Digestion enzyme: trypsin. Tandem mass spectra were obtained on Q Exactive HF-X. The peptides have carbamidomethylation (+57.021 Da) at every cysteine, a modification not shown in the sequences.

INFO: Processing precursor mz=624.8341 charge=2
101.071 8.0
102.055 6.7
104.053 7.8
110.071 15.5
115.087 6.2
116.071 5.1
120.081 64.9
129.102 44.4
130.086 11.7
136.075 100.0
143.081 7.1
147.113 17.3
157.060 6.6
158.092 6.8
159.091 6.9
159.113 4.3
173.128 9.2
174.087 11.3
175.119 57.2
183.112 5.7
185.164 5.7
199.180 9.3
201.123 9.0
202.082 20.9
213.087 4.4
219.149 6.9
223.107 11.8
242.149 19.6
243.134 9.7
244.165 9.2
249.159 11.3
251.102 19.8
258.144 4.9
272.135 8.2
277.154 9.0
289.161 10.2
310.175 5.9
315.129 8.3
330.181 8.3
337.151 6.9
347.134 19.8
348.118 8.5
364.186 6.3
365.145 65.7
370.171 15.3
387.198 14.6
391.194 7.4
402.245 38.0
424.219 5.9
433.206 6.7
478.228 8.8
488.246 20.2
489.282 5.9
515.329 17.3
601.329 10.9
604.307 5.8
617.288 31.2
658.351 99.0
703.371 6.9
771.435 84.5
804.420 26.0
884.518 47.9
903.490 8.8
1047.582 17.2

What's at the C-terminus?
Residue: arginine (R).

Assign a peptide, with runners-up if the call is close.
NSYLLGLTPDR
How sure: 0.99
Close rivals: none close

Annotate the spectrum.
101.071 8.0 none
102.055 6.7 none
104.053 7.8 none
110.071 15.5 none
115.087 6.2 none
116.071 5.1 none
120.081 64.9 none
129.102 44.4 none
130.086 11.7 none
136.075 100.0 imm Y
143.081 7.1 none
147.113 17.3 none
157.060 6.6 none
158.092 6.8 y1-NH3
159.091 6.9 none
159.113 4.3 none
173.128 9.2 none
174.087 11.3 a2
175.119 57.2 y1
183.112 5.7 none
185.164 5.7 none
199.180 9.3 none
201.123 9.0 none
202.082 20.9 b2
213.087 4.4 internal PD
219.149 6.9 none
223.107 11.8 internal SY-CO
242.149 19.6 none
243.134 9.7 none
244.165 9.2 none
249.159 11.3 internal YL-CO
251.102 19.8 internal SY
258.144 4.9 none
272.135 8.2 y2-H2O
277.154 9.0 internal YL
289.161 10.2 none
310.175 5.9 none
315.129 8.3 none
330.181 8.3 none
337.151 6.9 a3
347.134 19.8 b3-H2O
348.118 8.5 b3-NH3
364.186 6.3 internal SYL
365.145 65.7 b3
370.171 15.3 y3-NH3
387.198 14.6 y3
391.194 7.4 none
402.245 38.0 none
424.219 5.9 none
433.206 6.7 none
478.228 8.8 b4
488.246 20.2 y4
489.282 5.9 none
515.329 17.3 none
601.329 10.9 y5
604.307 5.8 none
617.288 31.2 none
658.351 99.0 y6
703.371 6.9 none
771.435 84.5 y7
804.420 26.0 none
884.518 47.9 y8
903.490 8.8 none
1047.582 17.2 y9

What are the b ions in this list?
b2, b3 and b4.

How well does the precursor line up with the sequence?
The m/z should be 624.8328 in theory, so the error is +2.1 ppm.

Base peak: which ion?
The signal at m/z 136.075 is annotated imm Y: the immonium ion of tyrosine.

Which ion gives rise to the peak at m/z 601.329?
The peak at m/z 601.329 comes from y5, that is, the last 5 residues (LTPDR), charge 1+.